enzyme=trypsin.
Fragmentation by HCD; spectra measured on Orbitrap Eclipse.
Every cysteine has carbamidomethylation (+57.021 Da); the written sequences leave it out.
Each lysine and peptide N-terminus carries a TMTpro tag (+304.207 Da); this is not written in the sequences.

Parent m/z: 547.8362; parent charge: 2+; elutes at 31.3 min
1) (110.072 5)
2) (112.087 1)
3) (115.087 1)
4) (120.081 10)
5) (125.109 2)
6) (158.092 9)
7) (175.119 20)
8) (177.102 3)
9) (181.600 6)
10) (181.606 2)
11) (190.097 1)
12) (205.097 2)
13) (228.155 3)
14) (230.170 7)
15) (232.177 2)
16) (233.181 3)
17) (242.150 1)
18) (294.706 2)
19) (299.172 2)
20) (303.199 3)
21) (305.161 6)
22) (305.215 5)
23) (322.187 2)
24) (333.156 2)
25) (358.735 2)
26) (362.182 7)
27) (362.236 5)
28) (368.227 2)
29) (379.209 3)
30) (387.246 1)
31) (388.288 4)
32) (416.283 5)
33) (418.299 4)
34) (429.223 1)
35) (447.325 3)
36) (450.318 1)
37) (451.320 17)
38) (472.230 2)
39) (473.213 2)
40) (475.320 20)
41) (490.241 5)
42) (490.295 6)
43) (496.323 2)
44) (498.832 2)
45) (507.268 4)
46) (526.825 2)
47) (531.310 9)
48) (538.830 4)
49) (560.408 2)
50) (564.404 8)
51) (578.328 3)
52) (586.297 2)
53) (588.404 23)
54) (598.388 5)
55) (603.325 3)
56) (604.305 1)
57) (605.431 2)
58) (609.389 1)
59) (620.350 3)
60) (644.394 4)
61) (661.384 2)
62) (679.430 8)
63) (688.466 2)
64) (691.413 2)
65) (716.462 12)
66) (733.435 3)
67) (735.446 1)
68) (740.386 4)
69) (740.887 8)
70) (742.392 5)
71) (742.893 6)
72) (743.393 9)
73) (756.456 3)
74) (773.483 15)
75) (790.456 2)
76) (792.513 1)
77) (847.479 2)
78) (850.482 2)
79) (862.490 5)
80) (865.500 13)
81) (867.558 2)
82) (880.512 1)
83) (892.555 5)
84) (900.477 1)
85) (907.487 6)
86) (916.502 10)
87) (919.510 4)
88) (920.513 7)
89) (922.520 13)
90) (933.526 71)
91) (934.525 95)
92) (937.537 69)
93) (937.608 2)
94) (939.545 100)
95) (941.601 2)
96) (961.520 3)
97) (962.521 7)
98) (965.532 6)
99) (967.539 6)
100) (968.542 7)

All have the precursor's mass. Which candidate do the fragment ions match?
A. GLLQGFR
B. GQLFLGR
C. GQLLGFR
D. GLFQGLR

Result: A, GLLQGFR.

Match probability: 0.98
Identified fragments:
* 175.12 = y(1) +R
* 322.19 = y(2) +F
* 379.21 = y(3) +G
* 507.27 = y(4) +Q
* 620.35 = y(5) +L
* 733.44 = y(6) +L
* 362.24 = b(1) +G
* 475.32 = b(2) +L
* 588.40 = b(3) +L
* 716.46 = b(4) +Q
* 773.48 = b(5) +G
* 158.09 = y(1)-NH3
* 305.16 = y(2)-NH3
* 362.18 = y(3)-NH3
* 490.24 = y(4)-NH3
* 603.33 = y(5)-NH3
* 756.46 = b(5)-NH3
* 447.33 = a(2)
* 560.41 = a(3)
* 688.47 = a(4)
* 538.83 = p-H2O++
* 299.17 = internal LQG
* 333.16 = internal QGF
* 112.09 = Imm-R-NH3
* 120.08 = Imm-F
* 305.22 = cleaved tag